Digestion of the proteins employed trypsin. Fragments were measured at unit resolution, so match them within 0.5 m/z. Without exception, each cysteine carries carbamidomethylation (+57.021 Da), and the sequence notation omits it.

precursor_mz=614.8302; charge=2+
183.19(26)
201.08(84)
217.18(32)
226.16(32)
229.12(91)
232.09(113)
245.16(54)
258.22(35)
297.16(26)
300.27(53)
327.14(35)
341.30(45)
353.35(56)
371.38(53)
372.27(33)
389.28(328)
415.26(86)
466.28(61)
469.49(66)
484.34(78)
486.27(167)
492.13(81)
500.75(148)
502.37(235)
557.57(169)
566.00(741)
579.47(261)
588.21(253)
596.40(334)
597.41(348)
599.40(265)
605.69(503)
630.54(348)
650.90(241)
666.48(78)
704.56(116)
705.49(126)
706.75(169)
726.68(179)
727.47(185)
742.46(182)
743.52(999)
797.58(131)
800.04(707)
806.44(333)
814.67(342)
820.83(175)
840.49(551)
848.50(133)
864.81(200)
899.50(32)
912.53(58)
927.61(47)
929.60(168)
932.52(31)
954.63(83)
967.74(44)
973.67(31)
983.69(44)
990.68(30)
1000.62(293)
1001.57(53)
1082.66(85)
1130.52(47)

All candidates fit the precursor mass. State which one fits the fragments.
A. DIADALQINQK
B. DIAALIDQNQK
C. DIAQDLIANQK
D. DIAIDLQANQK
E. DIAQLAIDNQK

A fits best.

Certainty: high
Peak annotations: [(743.52, "y6"), (840.49, "b8"), (605.69, "p-H2O²⁺"), (630.54, "y5"), (814.67, "y7"), (389.28, "y3"), (1000.62, "y9"), (599.40, "b6"), (502.37, "y4"), (727.47, "b7"), (557.57, "y10²⁺"), (929.60, "y8"), (486.27, "b5"), (797.58, "y7-NH3"), (229.12, "b2"), (415.26, "b4"), (1082.66, "b10"), (201.08, "a2"), (954.63, "b9"), (484.34, "y4-H2O"), (912.53, "y8-NH3"), (371.38, "y3-H2O"), (1001.57, "y9 M+1"), (300.27, "b3"), (983.69, "y9-NH3"), (258.22, "y2-NH3")]